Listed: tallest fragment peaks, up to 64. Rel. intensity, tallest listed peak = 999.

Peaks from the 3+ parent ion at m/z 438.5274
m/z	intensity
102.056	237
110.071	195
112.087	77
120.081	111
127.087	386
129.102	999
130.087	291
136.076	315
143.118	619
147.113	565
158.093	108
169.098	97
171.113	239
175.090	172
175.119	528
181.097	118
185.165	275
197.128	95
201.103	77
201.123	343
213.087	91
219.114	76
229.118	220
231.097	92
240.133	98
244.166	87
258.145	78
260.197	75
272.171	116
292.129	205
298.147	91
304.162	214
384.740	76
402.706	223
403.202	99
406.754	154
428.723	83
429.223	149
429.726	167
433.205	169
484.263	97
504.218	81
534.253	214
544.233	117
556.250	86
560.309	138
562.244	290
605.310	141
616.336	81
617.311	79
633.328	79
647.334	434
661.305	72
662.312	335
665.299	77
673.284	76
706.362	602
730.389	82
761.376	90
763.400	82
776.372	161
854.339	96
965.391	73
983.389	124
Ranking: {"AMKEYEEEER": "99%"}
Molecular formula: C54H84N14O22S; Calculated monoisotopic mass: 1312.5605 Da; Precursor mass error: -0.1 ppm; Intensity explained: 22%; Species: Mus musculus; Residues the ladder does not order: A1-M2, Y5-E6
Annotated peaks: 175.12 y1 | 136.08 Imm-Y | 562.24 y4 | 102.06 Imm-E | 304.16 y2 | 175.09 a2 | 433.21 y3 | 983.39 y7 | 544.23 y4-18 | 158.09 y1-17 | 854.34 y6 | 556.25 y8^2+ | 112.09 Imm-R-17 | 673.28 y5-18 | 965.39 y7-18

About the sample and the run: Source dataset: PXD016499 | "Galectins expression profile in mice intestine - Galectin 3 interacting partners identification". The material is from Mus musculus. Conditions of this sample: strain: C57BL/6; material: jejunum enterocytes. The protein sample was treated with trypsin for digestion. Ions fragmented via HCD.